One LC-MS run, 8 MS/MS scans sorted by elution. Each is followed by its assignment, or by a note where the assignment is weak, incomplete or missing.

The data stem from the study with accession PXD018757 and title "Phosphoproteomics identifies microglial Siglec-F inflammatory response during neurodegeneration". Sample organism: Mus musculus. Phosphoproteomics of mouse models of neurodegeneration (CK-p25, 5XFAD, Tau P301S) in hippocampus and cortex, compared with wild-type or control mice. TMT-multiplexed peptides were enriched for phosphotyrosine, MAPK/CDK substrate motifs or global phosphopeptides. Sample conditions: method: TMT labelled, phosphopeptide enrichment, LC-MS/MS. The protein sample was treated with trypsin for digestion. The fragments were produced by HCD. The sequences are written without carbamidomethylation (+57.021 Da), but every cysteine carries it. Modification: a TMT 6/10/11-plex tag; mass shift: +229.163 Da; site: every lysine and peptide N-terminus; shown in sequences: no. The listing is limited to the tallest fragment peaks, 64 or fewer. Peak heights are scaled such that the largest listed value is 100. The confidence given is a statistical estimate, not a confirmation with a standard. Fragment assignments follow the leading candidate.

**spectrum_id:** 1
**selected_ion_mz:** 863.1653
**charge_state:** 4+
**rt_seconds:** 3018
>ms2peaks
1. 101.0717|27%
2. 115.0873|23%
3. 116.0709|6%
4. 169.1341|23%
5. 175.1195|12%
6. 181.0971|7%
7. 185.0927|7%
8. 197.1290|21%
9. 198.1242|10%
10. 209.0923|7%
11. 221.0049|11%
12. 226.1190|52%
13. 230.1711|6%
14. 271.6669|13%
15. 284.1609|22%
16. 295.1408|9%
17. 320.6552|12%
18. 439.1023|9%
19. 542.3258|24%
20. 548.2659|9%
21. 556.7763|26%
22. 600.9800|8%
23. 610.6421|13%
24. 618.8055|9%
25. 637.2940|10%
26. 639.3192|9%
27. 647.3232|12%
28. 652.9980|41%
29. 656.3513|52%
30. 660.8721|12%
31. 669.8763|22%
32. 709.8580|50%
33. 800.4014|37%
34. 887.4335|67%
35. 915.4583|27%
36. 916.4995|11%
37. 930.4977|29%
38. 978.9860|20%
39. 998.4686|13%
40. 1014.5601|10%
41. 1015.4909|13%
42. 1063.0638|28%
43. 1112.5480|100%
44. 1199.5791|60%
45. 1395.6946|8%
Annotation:
y1	175.1195
y5	656.3513
y7	800.4014
y8	887.4335
y9	1015.4909
y10	1112.5480
y10++	556.7763
y11	1199.5791
y13	1395.6946
b3++	320.6552
b8++	618.8055
y5-NH3	639.3192
y9-NH3	998.4686
y10-NH3++	548.2659
b3-H3PO4	542.3258
b3-H3PO4++	271.6669
b10-H3PO4++	709.8580
b15-H3PO4++	978.9860
internal PV-CO	169.1341
internal PS	185.0927
internal PV	197.1290
internal PQ-CO	198.1242
internal PQ	226.1190
internal PVS	284.1609
imm Q	101.0717
cleaved tag	230.1711
Sequence: SRS(+79.97)PSQQRLS(+79.97)PQGQQPVSPQSGSPQQQR, probability 60%; else S(+79.97)RSPSQQRLS(+79.97)PQGQQPVSPQSGSPQQQR, probability 25%
Taxon: Mus musculus

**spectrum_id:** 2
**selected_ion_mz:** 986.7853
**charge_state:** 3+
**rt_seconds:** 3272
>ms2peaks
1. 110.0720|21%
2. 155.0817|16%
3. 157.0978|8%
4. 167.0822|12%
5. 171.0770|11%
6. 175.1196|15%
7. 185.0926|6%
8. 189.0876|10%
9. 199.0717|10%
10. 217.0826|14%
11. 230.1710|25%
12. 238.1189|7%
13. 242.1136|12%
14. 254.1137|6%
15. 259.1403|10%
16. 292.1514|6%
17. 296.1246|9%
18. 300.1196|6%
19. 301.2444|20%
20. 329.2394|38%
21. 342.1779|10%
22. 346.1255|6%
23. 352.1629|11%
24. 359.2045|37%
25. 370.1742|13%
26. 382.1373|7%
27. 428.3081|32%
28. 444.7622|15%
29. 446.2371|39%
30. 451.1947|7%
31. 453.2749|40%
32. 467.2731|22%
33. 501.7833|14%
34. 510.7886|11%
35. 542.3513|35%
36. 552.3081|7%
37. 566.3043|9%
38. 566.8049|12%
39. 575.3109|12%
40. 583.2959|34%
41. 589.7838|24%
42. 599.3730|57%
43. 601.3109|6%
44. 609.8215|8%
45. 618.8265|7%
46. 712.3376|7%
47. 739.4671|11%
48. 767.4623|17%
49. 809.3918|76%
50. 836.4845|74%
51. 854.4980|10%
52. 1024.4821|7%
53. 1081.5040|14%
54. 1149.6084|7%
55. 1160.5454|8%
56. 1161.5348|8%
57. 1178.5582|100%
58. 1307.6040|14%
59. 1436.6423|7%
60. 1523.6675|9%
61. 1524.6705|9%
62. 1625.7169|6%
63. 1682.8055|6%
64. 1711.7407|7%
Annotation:
y1	175.1196
y3	359.2045
y4	446.2371
y5	583.2959
y5++	292.1514
y6	712.3376
y7	809.3918
y9	1024.4821
y10	1081.5040
y11	1178.5582
y11++	589.7838
y12	1307.6040
y13	1436.6423
y14	1523.6675
y16	1711.7407
b1	329.2394
b2	428.3081
b3	542.3513
b4	599.3730
b6	767.4623
y3-NH3	342.1779
y11-H2O	1160.5454
y11-NH3	1161.5348
b7-H3PO4	836.4845
b10-H3PO4	1149.6084
b15-H3PO4	1682.8055
a1	301.2444
a6	739.4671
internal GP	155.0817
internal PS-CO	157.0978
internal PS-H2O	167.0822
internal ST-H2O	171.0770
internal PS	185.0926
internal ST	189.0876
internal SE-H2O	199.0717
internal SE	217.0826
internal PGS	242.1136
internal SEE	346.1255
internal PGSQ	370.1742
internal PEHS	451.1947
imm H	110.0720
cleaved tag	230.1710
y14 iso1	1524.6705
Sequence: VVNGPAS(+79.97)PSESTSEEPGSQPEHSPSR, probability 70%; else VVNGPASPS(+79.97)ESTSEEPGSQPEHSPSR, probability 30%
Taxon: Mus musculus

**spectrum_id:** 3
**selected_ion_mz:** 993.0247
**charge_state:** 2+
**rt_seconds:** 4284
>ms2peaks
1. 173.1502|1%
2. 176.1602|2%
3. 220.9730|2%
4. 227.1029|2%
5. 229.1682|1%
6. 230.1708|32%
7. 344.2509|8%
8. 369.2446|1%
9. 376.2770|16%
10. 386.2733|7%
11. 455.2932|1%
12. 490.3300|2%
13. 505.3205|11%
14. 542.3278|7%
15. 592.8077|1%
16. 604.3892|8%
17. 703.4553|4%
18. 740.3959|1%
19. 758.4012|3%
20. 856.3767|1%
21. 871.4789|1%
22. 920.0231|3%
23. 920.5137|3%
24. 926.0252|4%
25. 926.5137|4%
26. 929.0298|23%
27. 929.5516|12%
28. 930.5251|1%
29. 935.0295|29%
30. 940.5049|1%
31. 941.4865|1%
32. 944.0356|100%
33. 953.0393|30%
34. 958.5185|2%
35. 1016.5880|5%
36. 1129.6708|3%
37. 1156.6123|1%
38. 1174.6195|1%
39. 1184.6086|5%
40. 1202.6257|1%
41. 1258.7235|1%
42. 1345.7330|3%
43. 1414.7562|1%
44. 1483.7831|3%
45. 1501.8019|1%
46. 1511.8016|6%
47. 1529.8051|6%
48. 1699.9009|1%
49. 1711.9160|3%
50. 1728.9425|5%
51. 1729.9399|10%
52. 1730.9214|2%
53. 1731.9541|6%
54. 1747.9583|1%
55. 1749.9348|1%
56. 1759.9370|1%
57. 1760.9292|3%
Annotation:
y1	376.2770
y2	505.3205
y3	604.3892
y4	703.4553
y6	929.5516
y7	1016.5880
y8	1129.6708
y9	1258.7235
y10	1345.7330
b1	386.2733
b5	856.3767
y11-H3PO4	1414.7562
y12-H3PO4	1501.8019
b2-H2O	455.2932
b3-H3PO4	542.3278
b5-H3PO4	758.4012
b6-H3PO4	871.4789
b7-H3PO4	958.5185
b9-H3PO4	1184.6086
b9-H3PO4++	592.8077
b12-H3PO4	1511.8016
prec-H3PO4++	944.0356
internal PE	227.1029
cleaved tag	230.1708
Sequence: RSS(+79.97)SELSPEVVEK, probability 50%; else RS(+79.97)SSELSPEVVEK, probability 40%; else RSSS(+79.97)ELSPEVVEK, probability 5%
Taxon: Mus musculus

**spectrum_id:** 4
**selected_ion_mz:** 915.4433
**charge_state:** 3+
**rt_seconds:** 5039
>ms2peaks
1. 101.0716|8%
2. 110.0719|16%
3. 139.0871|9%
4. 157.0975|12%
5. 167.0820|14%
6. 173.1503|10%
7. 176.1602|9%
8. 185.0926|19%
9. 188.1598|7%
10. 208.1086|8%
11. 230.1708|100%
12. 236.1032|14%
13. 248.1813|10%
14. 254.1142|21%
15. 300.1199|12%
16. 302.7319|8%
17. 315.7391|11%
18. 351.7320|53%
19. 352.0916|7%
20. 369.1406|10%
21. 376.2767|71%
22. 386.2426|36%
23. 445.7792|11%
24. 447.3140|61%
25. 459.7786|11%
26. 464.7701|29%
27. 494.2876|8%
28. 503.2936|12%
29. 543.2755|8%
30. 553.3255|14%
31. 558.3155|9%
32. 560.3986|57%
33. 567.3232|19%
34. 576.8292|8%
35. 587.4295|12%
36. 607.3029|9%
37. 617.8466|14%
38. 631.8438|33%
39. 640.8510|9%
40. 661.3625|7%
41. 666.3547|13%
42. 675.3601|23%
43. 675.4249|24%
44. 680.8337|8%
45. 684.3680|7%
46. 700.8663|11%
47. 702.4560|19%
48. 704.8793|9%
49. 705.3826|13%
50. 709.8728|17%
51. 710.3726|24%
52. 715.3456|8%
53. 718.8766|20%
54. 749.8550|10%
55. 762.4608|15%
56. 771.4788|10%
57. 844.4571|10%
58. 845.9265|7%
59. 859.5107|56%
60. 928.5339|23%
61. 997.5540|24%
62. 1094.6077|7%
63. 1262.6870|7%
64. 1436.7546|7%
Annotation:
y1	376.2767
y2	447.3140
y3	560.3986
y4	675.4249
y5	762.4608
y6	859.5107
b1	587.4295
b2	702.4560
b2++	351.7320
b7++	680.8337
y7-H3PO4	928.5339
y7-H3PO4++	464.7701
b3-H3PO4	771.4788
b3-H3PO4++	386.2426
b4-H3PO4++	459.7786
b5-H3PO4++	503.2936
b5-H2O++	543.2755
b6-H3PO4++	567.3232
b6-H2O++	607.3029
b7-H3PO4	1262.6870
b7-H3PO4++	631.8438
b8-H3PO4++	675.3601
b8-H2O++	715.3456
b9-H3PO4	1436.7546
b9-H3PO4++	718.8766
internal SP-CO	157.0975
internal SP-H2O	167.0820
internal SP	185.0926
internal PSD	300.1199
internal PSS(+79.97)	352.0916
imm Q	101.0716
cleaved tag	230.1708
Sequence: KDS(+79.97)FSQESSPSS(+79.97)PSDLAK, probability 98%
Molecular formula: C103[13C]12H187N24[15N]3O45P2
Monoisotopic mass: 2743.2963 Da
Mass error: +4.3 ppm
Explained intensity: 69%
Taxon: Mus musculus
Residues whose order the peaks leave open: S3-E7, S8-S12

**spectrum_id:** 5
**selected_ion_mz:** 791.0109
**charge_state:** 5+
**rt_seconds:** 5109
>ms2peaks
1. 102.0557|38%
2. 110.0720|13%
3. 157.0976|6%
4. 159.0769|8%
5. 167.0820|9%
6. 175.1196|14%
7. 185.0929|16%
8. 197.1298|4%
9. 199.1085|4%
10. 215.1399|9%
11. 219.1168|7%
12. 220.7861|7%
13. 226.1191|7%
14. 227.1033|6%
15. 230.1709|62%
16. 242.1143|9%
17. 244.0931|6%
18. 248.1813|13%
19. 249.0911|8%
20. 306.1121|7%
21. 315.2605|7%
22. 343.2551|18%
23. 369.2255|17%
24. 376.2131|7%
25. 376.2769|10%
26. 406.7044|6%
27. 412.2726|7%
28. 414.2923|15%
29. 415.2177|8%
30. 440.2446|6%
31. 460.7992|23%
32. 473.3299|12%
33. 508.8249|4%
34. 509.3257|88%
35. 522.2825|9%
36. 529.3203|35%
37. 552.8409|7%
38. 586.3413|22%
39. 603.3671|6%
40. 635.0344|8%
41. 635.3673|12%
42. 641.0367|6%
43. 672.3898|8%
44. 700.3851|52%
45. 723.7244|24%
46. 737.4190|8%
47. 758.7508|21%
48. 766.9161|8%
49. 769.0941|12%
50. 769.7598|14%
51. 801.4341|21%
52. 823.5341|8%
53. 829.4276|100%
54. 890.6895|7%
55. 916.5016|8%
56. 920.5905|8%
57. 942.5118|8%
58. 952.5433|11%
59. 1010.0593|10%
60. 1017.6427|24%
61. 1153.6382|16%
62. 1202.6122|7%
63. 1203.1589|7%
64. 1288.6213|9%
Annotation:
y1	175.1196
y3	369.2255
y5	823.5341
y5++	412.2726
y6	920.5905
y6++	460.7992
y7	1017.6427
y7++	509.3257
y8++	552.8409
y13+++	641.0367
b1	343.2551
b2	414.2923
b3	529.3203
b4	586.3413
b5	700.3851
b6	829.4276
b7	942.5118
y13-NH3++	952.5433
y14-NH3++	1010.0593
a1	315.2605
a5	672.3898
a6	801.4341
internal SP-CO	157.0976
internal TG	159.0769
internal SP-H2O	167.0820
internal SP	185.0929
internal IT-H2O	197.1298
internal IT	215.1399
internal NE	244.0931
internal TM(+15.99)	249.0911
internal GTM(+15.99)	306.1121
imm E	102.0557
cleaved tag	230.1709
Sequence: IADGNEITTGTM(+15.99)VS(+79.97)SIDSEKQDSPPPKPPR, probability 15%; else IADGNEITTGTM(+15.99)VSSIDS(+79.97)EKQDSPPPKPPR, probability 15%; else IADGNEITTGTM(+15.99)VSS(+79.97)IDSEKQDSPPPKPPR, probability 15%; else IADGNEITT(+79.97)GTM(+15.99)VSSIDSEKQDSPPPKPPR, probability 15%

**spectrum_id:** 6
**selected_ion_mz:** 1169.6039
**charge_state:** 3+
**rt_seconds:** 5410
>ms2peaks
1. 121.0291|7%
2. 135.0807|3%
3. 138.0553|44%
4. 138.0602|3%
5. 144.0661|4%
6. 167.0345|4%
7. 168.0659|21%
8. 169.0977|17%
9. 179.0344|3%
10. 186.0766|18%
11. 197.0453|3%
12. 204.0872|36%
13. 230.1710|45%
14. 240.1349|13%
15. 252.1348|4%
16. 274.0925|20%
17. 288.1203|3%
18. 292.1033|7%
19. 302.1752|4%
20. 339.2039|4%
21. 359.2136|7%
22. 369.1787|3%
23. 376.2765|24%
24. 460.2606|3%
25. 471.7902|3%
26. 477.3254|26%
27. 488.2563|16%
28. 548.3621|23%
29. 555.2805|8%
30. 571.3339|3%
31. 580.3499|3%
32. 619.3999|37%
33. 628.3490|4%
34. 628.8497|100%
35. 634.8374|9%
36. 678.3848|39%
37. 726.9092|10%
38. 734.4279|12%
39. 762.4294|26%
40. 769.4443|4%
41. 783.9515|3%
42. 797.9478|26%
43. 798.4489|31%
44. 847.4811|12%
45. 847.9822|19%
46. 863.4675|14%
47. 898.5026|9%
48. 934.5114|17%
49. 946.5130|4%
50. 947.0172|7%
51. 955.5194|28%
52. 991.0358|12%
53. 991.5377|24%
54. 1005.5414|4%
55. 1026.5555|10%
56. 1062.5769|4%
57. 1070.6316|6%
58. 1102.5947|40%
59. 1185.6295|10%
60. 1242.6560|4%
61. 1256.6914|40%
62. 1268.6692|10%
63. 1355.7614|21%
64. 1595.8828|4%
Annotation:
y1	376.2765
y2	477.3254
y3	548.3621
y4	619.3999
y5	734.4279
y6	863.4675
y7	934.5114
y8	1005.5414
y9	1102.5947
b1	359.2136
b2	488.2563
b4++	471.7902
b5	1070.6316
b6++	571.3339
b7	1256.6914
b7++	628.8497
b8	1355.7614
b8++	678.3848
b9++	726.9092
b10++	762.4294
b11++	797.9478
b12++	847.4811
b14++	955.5194
b15++	991.0358
b16++	1026.5555
y10-H3PO4	1185.6295
b14-H2O++	946.5130
a2	460.2606
internal PA	169.0977
internal PAA	240.1349
internal TDA	288.1203
internal VPAA	339.2039
internal PAAE	369.1787
internal PAAVTD	555.2805
internal PKQAD	769.4443
cleaved tag	230.1710
b11++ iso1	798.4489
b12++ iso1	847.9822
b14-H2O++ iso1	947.0172
b15++ iso1	991.5377
Sequence: EEPKQADVPAAVTDAAATT(+79.97)PAAEDAATK, probability 95%; else EEPKQADVPAAVTDAAAT(+79.97)TPAAEDAATK, probability 5%
Molecular formula: C139[13C]12H248N34[15N]3O55P
Monoisotopic mass: 3505.7798 Da
Mass error: +2.9 ppm
Explained intensity: 77%
Taxon: Mus musculus
Residues whose order the peaks leave open: P3-K4, T13-D14, A17-T19

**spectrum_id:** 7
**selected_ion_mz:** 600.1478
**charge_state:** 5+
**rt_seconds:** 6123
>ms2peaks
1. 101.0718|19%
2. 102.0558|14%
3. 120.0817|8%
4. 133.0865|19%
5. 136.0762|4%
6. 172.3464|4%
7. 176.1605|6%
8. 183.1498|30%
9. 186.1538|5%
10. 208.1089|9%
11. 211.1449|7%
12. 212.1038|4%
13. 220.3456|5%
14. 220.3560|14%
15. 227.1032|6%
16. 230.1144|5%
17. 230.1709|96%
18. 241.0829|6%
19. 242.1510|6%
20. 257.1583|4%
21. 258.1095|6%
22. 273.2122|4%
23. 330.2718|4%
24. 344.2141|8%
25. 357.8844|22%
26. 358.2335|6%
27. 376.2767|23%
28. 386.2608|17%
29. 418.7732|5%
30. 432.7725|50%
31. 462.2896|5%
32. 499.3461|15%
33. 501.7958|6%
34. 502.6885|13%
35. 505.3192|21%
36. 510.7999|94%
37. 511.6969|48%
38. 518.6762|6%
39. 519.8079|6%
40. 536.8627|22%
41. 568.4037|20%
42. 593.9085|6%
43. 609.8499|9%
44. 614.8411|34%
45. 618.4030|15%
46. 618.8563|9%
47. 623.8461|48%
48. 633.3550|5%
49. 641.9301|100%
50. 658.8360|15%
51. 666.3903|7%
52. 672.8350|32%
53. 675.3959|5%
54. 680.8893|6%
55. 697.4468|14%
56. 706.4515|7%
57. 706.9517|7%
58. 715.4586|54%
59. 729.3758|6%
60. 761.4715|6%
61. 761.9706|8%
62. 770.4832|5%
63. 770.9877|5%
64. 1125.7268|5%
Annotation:
y1	376.2767
y2	505.3192
y3	618.4030
y4	715.4586
y4++	358.2335
y5++	536.8627
y7++	641.9301
y8++	706.4515
y9++	770.4832
b1	344.2141
b3++	432.7725
b7++	672.8350
b8++	729.3758
y4-H2O	697.4468
y9-H2O++	761.4715
y9-NH3++	761.9706
b5-H3PO4++	510.7999
b7-H3PO4++	623.8461
internal PI-CO	183.1498
internal PI	211.1449
internal PE	227.1032
internal QE-CO	230.1144
internal IQ	242.1510
internal QE	258.1095
internal PIK	568.4037
imm Q	101.0718
imm E	102.0558
imm Y	136.0762
cleaved tag	230.1709
y8++ iso1	706.9517
y9++ iso1	770.9877
Sequence: NYKSS(+79.97)PEIQEPIKPLEK, probability 90%; else NYKS(+79.97)SPEIQEPIKPLEK, probability 5%
Molecular formula: C122[13C]16H227N26[15N]4O40P
Monoisotopic mass: 2995.6807 Da
Mass error: +7.3 ppm
Explained intensity: 69%
Taxon: Mus musculus
Residues whose order the peaks leave open: Y2-K3, S4-E7, P11-I12

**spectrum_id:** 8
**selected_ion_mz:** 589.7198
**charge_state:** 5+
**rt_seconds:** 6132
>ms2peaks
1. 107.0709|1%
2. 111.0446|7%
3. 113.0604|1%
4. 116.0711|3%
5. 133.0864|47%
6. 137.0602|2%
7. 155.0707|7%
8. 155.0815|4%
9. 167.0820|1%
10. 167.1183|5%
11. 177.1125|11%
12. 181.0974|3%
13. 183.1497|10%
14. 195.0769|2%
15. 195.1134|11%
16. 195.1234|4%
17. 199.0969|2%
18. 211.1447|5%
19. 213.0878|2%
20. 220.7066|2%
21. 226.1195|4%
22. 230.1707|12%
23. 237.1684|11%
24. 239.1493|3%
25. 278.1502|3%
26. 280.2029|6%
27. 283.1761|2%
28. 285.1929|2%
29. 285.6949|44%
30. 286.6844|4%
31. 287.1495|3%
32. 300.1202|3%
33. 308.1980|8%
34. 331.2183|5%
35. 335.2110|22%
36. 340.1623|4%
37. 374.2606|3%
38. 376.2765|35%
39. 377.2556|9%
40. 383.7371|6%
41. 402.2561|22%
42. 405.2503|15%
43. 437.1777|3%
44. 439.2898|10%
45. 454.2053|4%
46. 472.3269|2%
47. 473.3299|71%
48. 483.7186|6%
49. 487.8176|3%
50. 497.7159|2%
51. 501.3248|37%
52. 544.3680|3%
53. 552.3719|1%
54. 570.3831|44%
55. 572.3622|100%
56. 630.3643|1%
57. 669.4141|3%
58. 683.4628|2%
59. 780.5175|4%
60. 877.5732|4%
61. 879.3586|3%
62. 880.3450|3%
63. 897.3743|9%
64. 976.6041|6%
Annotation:
y1	376.2765
y2	473.3299
y2++	237.1684
y3	570.3831
y3++	285.6949
y4	683.4628
y5	780.5175
y6	877.5732
y6++	439.2898
y7++	487.8176
b1	331.2183
b2	402.2561
b3	501.3248
b4	572.3622
b5	669.4141
b8	976.6041
y3-H2O	552.3719
a2	374.2606
a4	544.3680
internal PG	155.0815
internal PP-CO	167.1183
internal PL-CO	183.1497
internal PP	195.1134
internal PL	211.1447
internal PGA	226.1195
internal PPL	308.1980
internal PGAN	340.1623
internal PPPL	405.2503
internal PGANN	454.2053
cleaved tag	230.1707
Sequence: TAVAPPPLPGANNSGSET(+79.97)PPPLPPK, probability 60%; else TAVAPPPLPGANNSGS(+79.97)ETPPPLPPK, probability 20%; else TAVAPPPLPGANNS(+79.97)GSETPPPLPPK, probability 20%
Taxon: Mus musculus